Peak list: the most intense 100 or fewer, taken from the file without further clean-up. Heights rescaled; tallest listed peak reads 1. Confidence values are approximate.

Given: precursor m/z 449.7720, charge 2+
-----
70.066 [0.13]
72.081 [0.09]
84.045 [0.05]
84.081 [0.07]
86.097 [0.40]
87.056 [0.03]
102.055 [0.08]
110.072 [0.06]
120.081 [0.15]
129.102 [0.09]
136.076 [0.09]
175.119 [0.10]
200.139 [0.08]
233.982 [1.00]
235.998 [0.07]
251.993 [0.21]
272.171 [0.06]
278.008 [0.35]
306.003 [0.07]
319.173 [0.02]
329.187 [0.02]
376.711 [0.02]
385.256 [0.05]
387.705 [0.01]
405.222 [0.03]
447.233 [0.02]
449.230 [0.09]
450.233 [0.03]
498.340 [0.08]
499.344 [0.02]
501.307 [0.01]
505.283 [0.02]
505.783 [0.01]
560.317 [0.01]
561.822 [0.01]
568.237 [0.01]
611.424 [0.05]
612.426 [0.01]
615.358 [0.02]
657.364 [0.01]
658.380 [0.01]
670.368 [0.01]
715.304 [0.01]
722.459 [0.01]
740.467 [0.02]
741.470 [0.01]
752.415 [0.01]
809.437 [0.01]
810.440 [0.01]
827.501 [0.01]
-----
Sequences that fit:
* ASELLLPR	0.99
Modifications: none
Chemical formula: C40H71N11O12
Theoretical neutral mass: 897.5284 Da
Precursor mass error: +1.2 ppm
Share of listed intensity explained: 28%
Source protein: HAUS augmin-like complex subunit 5 (Haus5, Q9D786)
Organism: Mus musculus
Peak identities: immonium P at 70.066 | immonium E-H2O at 84.045 | immonium L/I at 86.097 | immonium E at 102.055 | y1 at 175.119 | y2 at 272.171 | y3 at 385.256 | y4 at 498.340 | y4 isotope at 499.344 | y5 at 611.424 | y5 isotope at 612.426 | y6-H2O at 722.459 | y6 at 740.467 | y6 isotope at 741.470 | y7 at 827.501

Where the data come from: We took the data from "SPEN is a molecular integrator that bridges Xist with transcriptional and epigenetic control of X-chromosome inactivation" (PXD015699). Species sampled: Mus musculus. Conditions of this sample: material: nuclear extract; extract: GFP-trap immunoprecipitate. Proteolytic enzyme: trypsin. Measured on Q Exactive HF-X (HCD).